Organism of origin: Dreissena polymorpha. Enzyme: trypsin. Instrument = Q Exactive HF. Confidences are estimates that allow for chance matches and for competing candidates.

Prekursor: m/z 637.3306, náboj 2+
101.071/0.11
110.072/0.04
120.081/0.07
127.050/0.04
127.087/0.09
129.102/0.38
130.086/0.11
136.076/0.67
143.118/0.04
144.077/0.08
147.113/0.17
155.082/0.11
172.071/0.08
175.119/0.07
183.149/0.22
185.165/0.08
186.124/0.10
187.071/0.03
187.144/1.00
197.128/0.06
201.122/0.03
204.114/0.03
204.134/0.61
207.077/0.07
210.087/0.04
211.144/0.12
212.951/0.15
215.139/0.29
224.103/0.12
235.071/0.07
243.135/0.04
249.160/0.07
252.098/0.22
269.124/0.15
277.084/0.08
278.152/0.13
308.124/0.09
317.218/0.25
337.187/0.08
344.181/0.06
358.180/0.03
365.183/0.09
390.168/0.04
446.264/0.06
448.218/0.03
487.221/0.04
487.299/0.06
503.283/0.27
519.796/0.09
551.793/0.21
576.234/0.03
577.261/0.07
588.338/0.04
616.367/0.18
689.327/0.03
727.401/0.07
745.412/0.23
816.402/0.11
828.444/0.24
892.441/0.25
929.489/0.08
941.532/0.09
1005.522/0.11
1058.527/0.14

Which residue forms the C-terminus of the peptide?
It is lysine (K).

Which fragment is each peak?
y2 at 204.134 | y1-H2O at 129.102 | y5 at 503.283 | y3 at 317.218 | y8 at 892.441 | y8-CH4SO at 828.444 | y7 at 745.412 | b3-NH3 at 252.098 | y10(2+) at 551.793 | y6 at 616.367 | y1 at 147.113 | b3 at 269.124 | y9 at 1005.522 | y1-NH3 at 130.086 | y2-H2O at 186.124 | y10-CH4SO(2+) at 519.796 | b4-NH3 at 365.183 | y9-CH4SO at 941.532 | b2 at 172.071 | a2 at 144.077 | y7-H2O at 727.401 | y4 at 446.264 | internal PLM(+15.99)E at 487.221 | internal LM(+15.99)E at 390.168 | internal PLM(+15.99) at 358.180

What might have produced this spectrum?
NGPLM(+15.99)ELGEIGK
Conf.: 0.90

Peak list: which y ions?
y1, y2, y3, y4, y5, y6, y7, y8, y9 and y10.